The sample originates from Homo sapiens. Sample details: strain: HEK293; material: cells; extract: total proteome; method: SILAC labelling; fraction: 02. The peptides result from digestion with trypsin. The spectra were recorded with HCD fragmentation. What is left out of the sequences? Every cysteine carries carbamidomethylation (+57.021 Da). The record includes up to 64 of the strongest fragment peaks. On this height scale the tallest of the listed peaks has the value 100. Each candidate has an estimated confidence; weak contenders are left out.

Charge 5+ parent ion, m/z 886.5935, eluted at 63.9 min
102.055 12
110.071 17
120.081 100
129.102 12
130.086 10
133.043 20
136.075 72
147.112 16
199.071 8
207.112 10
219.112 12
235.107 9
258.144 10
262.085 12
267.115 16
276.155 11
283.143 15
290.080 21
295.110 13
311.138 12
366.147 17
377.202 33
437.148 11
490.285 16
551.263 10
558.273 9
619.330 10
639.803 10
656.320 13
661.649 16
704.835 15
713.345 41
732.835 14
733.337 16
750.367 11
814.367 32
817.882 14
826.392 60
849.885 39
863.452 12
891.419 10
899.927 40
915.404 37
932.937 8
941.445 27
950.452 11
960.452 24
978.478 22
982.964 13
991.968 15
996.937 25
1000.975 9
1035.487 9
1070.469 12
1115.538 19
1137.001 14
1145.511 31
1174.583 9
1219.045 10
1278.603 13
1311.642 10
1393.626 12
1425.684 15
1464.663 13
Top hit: QFRNEGIDLTHNPEFTTCEFYMAYADYHDLMEITEK 99%
Modified residues: only the fixed ones | Calculated monoisotopic mass: 4427.9450 Da | Matched intensity: 95% | Source protein: Lysine--tRNA ligase (KARS1, Q15046) | Protein positions: 321-356 | Observed mass: 4427.931 Da
Fragment annotation: y_1 147.112; y_2 276.155; y_3 377.202; y_4 490.285; y_5 619.330; y_6 750.367; y_7 863.452; y_8 978.478; y_9 1115.538; y_9^2 558.273; y_10 1278.603; y_10^2 639.803; y_11 1393.626; y_12 1464.663; y_12^2 732.835; y_13^2 814.367; y_14^2 849.885; y_15^2 915.404; y_16^2 996.937; y_17^2 1070.469; b_8 960.452; b_10 1174.583; b_11 1311.642; b_11^2 656.320; b_12 1425.684; b_12^2 713.345; b_14^2 826.392; b_14^3 551.263; b_15^2 899.927; b_16^2 950.452; b_17^2 1000.975; b_19^2 1145.511; b_20^2 1219.045; y_1-H2O 129.102; y_1-NH3 130.086; y_2-H2O 258.144; y_6-NH3 733.337; b_12-NH3^2 704.835; b_14-NH3^2 817.882; b_15-NH3^2 891.419; b_16-H2O^2 941.445; b_17-H2O^2 991.968; b_19-NH3^2 1137.001; internal AY-CO 207.112; internal AY 235.107; internal TC 262.085; internal YM-CO 267.115; internal FY-CO 283.143; internal CE 290.080; internal YM 295.110; internal FY 311.138; internal YMA 366.147; internal CEF 437.148; imm(E) 102.055; imm(H) 110.071; imm(F) 120.081; imm(C(cam)) 133.043; imm(Y) 136.075